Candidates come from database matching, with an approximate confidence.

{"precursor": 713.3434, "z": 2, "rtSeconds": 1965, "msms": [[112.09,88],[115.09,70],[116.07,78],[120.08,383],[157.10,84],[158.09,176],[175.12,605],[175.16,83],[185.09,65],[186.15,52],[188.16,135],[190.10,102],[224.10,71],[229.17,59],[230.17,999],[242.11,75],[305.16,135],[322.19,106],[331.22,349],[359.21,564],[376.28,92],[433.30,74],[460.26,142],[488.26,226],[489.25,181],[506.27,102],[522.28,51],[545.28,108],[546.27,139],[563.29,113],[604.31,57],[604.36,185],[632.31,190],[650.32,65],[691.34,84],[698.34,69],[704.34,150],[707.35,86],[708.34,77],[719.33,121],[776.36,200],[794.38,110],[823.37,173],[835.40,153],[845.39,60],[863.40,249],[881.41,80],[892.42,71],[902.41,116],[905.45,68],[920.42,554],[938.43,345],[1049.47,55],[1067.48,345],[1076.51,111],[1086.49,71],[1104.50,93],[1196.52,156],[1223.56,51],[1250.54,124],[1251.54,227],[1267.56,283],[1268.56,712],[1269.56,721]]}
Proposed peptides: {"(tmt)-EEGSSGSGPSFR": "high"}
Theoretical neutral mass: 1424.6735 Da; Error: -0.9 ppm; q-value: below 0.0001; Source protein: M-phase inducer phosphatase 3 (CDC25C, P30307); Position in protein: 11-22; Measured neutral mass: 1424.672 Da; Order not shown by the fragments: P9-S10
Explained peaks:
imm. R-NH3	112.09
imm. F	120.08
int(PS-CO)	157.10
y1-NH3	158.09
y1	175.12
int(PS)	185.09
int(SGP-H2O)	224.10
whole tag	230.17
int(SGP)	242.11
y2-NH3	305.16
y2	322.19
a1	331.22
b1	359.21
a2	460.26
b2	488.26
y4-NH3	489.25
y4	506.27
b3	545.28
y5-NH3	546.27
y5	563.29
a4	604.31
b4	632.31
y6	650.32
precursor-H2O^2	704.34
y7	707.35
b6	776.36
y8	794.38
a7	835.40
b7-H2O	845.39
b7	863.40
y9	881.41
a8	892.42
b8-H2O	902.41
b8	920.42
y10	938.43
y11-H2O	1049.47
y11	1067.48
a10	1076.51
b10-H2O	1086.49
b10	1104.50
Likely co-fragmented peptide: (tmt)-EYGEDGNGK(tmt) (2+, m/z 713.87): y1 376.28, y2 433.30, b2 522.28, y4 604.36, b4 708.34, b5 823.37, y7 905.45

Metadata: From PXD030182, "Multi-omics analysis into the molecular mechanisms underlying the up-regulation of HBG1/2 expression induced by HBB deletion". Sample source (organism): Homo sapiens. Sample conditions: strain: HUDEP2; material: cells; mixed conditions: wild type and HBB knockout. Digestion: trypsin. Fragmentation by HCD; spectra measured on LTQ Orbitrap.